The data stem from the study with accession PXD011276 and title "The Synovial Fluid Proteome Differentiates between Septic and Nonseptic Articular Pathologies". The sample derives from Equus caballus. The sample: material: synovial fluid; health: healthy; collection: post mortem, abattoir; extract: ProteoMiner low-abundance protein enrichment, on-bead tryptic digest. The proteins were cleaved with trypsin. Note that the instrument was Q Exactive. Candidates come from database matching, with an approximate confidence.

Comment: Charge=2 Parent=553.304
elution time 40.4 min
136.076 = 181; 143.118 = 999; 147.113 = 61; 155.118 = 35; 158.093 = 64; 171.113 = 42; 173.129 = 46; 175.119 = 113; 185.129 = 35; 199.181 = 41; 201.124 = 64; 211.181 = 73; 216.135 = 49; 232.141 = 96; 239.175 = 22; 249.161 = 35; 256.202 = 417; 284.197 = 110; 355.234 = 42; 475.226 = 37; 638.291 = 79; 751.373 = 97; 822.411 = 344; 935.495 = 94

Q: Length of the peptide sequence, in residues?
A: Length: 9 residues.

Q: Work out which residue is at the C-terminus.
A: Arginine [R].

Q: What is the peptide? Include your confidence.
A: {"[Carbamidomethyl]-LLALYNEGR": "90%"}

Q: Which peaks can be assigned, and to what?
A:
* 175.12 = y1
* 232.14 = y2
* 475.23 = y4
* 638.29 = y5
* 751.37 = y6
* 822.41 = y7
* 935.50 = y8
* 171.11 = b1
* 284.20 = b2
* 355.23 = b3
* 158.09 = y1-NH3
* 143.12 = a1
* 256.20 = a2
* 185.13 = internal LA
* 136.08 = immonium Y

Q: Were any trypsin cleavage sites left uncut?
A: None.

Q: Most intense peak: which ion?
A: The peak at m/z 143.118 belongs to a1, i.e. the first residue (L), charge 1+, minus CO.

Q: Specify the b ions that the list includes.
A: b1, b2 and b3.